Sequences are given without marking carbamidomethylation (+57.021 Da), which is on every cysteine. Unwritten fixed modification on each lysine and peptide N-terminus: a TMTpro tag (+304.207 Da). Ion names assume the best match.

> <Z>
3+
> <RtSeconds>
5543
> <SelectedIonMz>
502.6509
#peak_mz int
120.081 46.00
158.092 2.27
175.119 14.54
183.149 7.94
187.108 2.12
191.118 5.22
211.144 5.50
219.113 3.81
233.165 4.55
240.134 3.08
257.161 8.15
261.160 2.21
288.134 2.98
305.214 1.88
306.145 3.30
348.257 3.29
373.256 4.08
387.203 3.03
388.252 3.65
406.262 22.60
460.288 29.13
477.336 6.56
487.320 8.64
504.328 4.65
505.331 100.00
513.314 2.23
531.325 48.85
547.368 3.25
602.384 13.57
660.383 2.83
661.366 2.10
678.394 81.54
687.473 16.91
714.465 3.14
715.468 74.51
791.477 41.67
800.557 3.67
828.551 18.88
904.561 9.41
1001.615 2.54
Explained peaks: 120.081: imm. F | 158.092: y1-NH3 | 175.119: y1 | 183.149: internal PL-CO | 187.108: internal SV | 191.118: internal FA-CO | 211.144: internal PL | 219.113: internal FA | 233.165: internal LF-CO | 257.161: y2-NH3 | 261.160: internal LF | 288.134: internal FAS-H2O | 305.214: tag ion | 306.145: internal FAS | 373.256: y3 | 406.262: b1 | 460.288: y4 | 477.336: a2 | 487.320: b2-H2O | 505.331: b2 | 513.314: y5-H2O | 531.325: y5 | 602.384: b3 | 660.383: y6-H2O | 661.366: y6-NH3 | 678.394: y6 | 687.473: a4 | 715.468: b4 | 791.477: y7 | 800.557: a5 | 828.551: b5 | 904.561: y8 | 1001.615: y9
Leading candidate: TVPLLFASVVR
P(correct): 99%
Also possible: none close
Calculated monoisotopic mass: 1504.9302 Da
Matched intensity: 96%
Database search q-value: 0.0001
Protein: Arachidonate--CoA ligase (Slc27a4, A6JTS4)
Protein positions: 75-85
Organism: Rattus norvegicus
Measured neutral mass: 1504.931 Da

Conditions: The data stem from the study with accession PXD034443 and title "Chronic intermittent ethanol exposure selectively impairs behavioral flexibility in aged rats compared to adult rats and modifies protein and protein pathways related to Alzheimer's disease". The biological source of the sample is Rattus norvegicus. Cleavage enzyme: trypsin. The peptides were measured on Q Exactive HF.